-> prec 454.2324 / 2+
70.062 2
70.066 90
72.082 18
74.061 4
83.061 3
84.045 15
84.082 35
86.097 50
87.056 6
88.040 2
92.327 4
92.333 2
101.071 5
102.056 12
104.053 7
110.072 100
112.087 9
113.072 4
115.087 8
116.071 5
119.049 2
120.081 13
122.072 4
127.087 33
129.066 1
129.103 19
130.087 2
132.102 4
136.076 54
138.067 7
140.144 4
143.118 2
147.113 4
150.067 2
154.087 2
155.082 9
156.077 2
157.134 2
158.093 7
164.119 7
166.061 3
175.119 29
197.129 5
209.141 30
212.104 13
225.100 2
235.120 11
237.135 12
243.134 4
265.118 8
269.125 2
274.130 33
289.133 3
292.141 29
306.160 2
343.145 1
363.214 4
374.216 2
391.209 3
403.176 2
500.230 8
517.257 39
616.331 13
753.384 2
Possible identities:
* GPHVPNMR, 99%
Mods: none | Calculated mass: 906.4494 Da | Share of listed intensity explained: 63% | Neutral mass: 906.450 Da | Order not fixed by the main ion series: G1-P2, P5-N6
Peaks accounted for:
70.066	imm P
72.082	imm V
87.056	imm N
104.053	imm M
110.072	imm H
112.087	imm R-NH3
127.087	a2
155.082	b2
158.093	y1-NH3
175.119	y1
197.129	internal VP
209.141	internal HV-CO
212.104	internal PN
235.120	internal PH
237.135	internal HV
274.130	b3-H2O
289.133	y2-NH3
292.141	b3
306.160	y2
343.145	internal PNM
363.214	a4
391.209	b4
403.176	y3-NH3
500.230	y4-NH3
517.257	y4
616.331	y5
753.384	y6

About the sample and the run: Digestion protease: trypsin. How were the ions fragmented? By HCD.